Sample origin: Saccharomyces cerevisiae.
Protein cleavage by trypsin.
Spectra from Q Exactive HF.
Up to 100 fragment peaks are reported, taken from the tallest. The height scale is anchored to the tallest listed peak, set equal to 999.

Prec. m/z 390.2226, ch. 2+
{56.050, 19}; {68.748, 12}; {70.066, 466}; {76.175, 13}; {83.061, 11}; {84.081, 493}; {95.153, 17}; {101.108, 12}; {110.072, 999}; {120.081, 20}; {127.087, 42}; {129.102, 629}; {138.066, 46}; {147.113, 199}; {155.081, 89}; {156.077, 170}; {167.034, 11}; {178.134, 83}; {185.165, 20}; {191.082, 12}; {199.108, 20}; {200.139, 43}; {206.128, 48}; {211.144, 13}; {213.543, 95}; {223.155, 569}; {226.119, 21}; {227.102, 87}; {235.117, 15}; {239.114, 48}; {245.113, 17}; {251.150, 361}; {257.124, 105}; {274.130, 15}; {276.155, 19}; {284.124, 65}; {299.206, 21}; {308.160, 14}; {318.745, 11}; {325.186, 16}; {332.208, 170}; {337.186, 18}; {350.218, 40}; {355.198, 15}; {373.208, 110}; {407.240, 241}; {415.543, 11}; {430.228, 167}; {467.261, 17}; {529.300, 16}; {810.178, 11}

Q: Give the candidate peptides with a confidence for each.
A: {"HLVGPEK": 0.99}

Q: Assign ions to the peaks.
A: 70.066 imm. P; 84.081 imm. K-NH3; 101.108 imm. K; 110.072 imm. H; 127.087 int. GP-CO; 129.102 y1-H2O; 147.113 y1; 155.081 int. GP; 199.108 int. PE-CO; 223.155 a2; 227.102 int. PE; 251.150 b2; 276.155 y2; 284.124 int. GPE; 332.208 b3-H2O; 350.218 b3; 355.198 y3-H2O; 373.208 y3; 407.240 b4; 430.228 y4; 529.300 y5

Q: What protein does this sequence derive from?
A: Uncharacterized protein YML079W (YML079W, Q03629), residues 187 to 193.

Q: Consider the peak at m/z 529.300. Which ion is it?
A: The ion y5 gives the peak at m/z 529.300; it corresponds to the last 5 residues (VGPEK), charge 1+.

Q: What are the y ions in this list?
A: y1, y2, y3, y4 and y5.